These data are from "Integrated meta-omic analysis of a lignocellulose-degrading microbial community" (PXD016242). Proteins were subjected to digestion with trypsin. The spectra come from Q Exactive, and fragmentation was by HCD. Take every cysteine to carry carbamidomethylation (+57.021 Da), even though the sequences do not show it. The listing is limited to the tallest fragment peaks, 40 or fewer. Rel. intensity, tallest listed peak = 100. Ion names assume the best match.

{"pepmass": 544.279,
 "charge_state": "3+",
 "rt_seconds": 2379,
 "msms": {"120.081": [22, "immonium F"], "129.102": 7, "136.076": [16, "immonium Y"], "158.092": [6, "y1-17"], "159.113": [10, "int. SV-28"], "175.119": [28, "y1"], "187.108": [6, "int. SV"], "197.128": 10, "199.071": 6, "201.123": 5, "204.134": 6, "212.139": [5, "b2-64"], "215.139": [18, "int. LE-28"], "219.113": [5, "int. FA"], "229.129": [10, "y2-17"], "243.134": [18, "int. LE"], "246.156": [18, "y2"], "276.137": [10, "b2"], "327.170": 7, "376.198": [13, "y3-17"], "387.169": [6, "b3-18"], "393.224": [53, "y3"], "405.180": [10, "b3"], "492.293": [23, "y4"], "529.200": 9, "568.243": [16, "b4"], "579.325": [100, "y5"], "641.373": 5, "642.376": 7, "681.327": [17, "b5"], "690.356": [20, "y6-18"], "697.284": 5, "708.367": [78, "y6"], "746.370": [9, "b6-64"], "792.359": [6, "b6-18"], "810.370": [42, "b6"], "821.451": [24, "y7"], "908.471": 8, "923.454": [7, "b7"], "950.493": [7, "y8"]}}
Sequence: M(+15.99)KQ(+0.98)YLEIESVFAR
Confidence: 99%
Theoretical neutral mass: 1629.8072 Da
Bonds covered: 11 of 12
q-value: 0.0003
Source protein: Enolase (eno, A3DBQ5)
Protein positions: 1-13
Taxon: Acetivibrio thermocellus
Neutral mass: 1629.815 Da
Stretches of unproven order: M1-K2